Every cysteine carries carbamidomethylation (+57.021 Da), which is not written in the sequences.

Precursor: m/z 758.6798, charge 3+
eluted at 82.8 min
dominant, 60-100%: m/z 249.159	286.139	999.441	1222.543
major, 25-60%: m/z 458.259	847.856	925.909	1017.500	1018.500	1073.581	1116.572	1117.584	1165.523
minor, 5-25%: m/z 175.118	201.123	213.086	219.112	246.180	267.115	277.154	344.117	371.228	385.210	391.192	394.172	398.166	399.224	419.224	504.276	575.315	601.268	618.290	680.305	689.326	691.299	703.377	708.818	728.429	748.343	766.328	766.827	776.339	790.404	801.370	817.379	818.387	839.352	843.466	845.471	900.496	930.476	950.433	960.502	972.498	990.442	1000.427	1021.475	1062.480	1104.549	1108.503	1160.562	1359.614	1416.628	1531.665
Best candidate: YIFGVYDGHGGSACSQALSER
How sure: very strong
Modified residues: only the fixed ones | Elemental formula: C98H144N28O33S | Calculated monoisotopic mass: 2273.0171 Da | Error: +0.2 ppm | Explained intensity: 50% | Bonds covered: 17 of 20 | Protein match: PDP (MEDL_41789, A0A8S3T5M0) | Neutral mass: 2273.018 Da
Annotated peaks: 175.118 y1, 391.192 y3, 504.276 y4, 575.315 y5, 703.377 y6, 790.404 y7, 950.433 y8, 1021.475 y9, 1108.503 y10, 1165.523 y11, 1222.543 y12, 1359.614 y13, 680.305 y13^2, 1416.628 y14, 708.818 y14^2, 1531.665 y15, 766.328 y15^2, 847.856 y16^2, 925.909 y18^2, 999.441 y19^2, 277.154 b2, 839.352 y16-NH3^2, 990.442 y19-H2O^2, 249.159 a2, 201.123 int(LS), 766.827 y15^2 M+1

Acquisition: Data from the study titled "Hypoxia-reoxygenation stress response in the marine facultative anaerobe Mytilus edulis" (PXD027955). The specimen is from Mytilus edulis. Recorded for this sample: material: digestive gland mitochondria; extract: phosphoprotein enrichment; treatment: hypoxia-reoxygenation (10 min anoxia, 15 min reoxygenation). Protease for the digest: trypsin. Acquisition instrument: Q Exactive.